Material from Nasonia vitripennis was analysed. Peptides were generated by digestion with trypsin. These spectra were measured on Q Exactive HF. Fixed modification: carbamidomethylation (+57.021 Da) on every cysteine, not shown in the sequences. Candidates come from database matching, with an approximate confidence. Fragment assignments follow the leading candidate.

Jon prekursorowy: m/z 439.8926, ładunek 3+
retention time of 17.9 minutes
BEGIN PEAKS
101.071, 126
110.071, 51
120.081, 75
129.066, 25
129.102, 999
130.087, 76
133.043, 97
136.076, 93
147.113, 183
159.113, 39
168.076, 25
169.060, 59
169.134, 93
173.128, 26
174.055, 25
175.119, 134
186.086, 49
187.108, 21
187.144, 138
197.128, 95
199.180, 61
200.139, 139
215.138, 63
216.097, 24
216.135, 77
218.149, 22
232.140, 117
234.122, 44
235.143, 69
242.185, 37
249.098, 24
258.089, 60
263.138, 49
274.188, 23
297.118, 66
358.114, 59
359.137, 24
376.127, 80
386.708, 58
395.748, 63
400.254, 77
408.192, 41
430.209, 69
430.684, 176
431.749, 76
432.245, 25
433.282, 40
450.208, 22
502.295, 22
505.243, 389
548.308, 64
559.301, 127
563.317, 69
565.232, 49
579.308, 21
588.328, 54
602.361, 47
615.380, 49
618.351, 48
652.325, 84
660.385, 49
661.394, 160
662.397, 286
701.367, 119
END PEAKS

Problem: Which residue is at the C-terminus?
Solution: K, lysine.

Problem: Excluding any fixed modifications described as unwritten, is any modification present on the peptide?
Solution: The answer is no.

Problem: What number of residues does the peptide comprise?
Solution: Its length is 11 residues.

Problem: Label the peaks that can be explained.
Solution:
147.113 → y1
408.192 → y3
505.243 → y4
701.367 → y6
376.127 → b3
129.102 → y1-18
130.087 → y1-17
358.114 → b3-18
133.043 → a1
101.071 → Imm-Q

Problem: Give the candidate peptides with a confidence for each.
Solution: CSQLKPVPCTK (almost certain, 99%)

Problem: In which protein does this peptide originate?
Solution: TIL domain-containing protein (100122687, A0A7M7M2V7), residues 47 to 57.

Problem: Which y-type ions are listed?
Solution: y1, y3, y4 and y6.

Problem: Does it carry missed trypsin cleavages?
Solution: It has none.